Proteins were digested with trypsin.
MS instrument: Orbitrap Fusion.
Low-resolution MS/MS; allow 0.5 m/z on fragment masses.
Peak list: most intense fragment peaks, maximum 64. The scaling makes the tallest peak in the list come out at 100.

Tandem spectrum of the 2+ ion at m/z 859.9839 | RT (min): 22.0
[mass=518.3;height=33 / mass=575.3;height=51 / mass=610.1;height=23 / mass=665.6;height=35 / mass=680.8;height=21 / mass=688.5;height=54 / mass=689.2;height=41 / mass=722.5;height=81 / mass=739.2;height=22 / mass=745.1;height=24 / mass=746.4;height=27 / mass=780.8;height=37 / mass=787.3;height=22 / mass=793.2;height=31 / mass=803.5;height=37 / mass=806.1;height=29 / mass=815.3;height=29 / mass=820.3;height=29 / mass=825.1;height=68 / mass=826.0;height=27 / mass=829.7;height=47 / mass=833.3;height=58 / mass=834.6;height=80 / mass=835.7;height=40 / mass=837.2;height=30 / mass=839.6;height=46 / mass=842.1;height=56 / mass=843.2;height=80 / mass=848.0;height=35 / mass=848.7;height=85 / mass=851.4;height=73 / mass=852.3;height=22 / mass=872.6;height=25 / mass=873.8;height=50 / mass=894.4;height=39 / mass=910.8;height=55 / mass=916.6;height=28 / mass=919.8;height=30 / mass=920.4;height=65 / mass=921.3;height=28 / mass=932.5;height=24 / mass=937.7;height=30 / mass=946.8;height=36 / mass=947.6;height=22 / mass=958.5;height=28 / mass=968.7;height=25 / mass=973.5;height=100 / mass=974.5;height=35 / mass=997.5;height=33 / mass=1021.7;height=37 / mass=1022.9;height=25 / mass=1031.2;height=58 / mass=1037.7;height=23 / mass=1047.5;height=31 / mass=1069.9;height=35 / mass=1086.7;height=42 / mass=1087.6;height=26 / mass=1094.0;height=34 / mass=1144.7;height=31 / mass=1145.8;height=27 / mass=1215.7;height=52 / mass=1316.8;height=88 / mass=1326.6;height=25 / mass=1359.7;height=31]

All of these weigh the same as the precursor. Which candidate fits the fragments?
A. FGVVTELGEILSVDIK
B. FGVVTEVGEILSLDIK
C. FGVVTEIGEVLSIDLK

Candidate C: FGVVTEIGEVLSIDLK. Count of matched b and y ions: 9 for A, 7 for B and 13 for C.

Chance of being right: 0.99
Peak identities: 575.3 = y5 | 688.5 = y6 | 746.4 = b7 | 803.5 = b8 | 916.6 = y8 | 932.5 = b9 | 973.5 = y9 | 974.5 = y9 isotope | 1086.7 = y10 | 1087.6 = y10 isotope | 1144.7 = b11 | 1145.8 = b11 isotope | 1215.7 = y11 | 1316.8 = y12